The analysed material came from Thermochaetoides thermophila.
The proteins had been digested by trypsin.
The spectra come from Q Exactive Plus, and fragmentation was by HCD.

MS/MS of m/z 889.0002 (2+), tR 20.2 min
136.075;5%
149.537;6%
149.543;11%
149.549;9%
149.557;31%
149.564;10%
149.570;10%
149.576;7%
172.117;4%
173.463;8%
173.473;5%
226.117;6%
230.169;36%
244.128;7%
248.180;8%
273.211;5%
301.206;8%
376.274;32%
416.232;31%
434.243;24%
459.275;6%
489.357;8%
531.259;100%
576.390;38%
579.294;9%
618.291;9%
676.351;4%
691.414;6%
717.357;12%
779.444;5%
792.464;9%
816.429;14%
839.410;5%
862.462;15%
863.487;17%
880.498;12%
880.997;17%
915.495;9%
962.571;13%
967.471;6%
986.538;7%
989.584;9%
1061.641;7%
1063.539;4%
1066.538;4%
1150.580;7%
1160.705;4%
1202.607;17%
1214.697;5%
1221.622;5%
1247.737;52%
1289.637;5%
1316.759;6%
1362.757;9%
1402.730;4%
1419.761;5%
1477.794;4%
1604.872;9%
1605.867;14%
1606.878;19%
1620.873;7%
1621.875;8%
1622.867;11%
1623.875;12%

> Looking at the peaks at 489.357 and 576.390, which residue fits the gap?
Delta = 87.033; match: serine (S) (residue mass 87.032).

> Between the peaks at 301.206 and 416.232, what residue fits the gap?
The gap comes to 115.026. The residue that fits is aspartate (D), residue mass 115.027.

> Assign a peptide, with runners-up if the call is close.
(+229.16)-ADNSVVVATDSIK(+229.16) (confidence 90%)

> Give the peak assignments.
cleaved tag (230.17), a1 (273.21), b1 (301.21), y1 (376.27), b2 (416.23), y2 (489.36), y3 (576.39), y4 (691.41), y5 (792.46), prec-17^2 (880.50), prec-17^2 isotope (881.00), y7 (962.57), y8 (1061.64), y9 (1160.71), y10 (1247.74)

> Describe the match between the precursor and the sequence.
Theoretical m/z = 889.0090, thus error = -9.9 ppm.

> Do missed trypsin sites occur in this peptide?
No missed cleavages.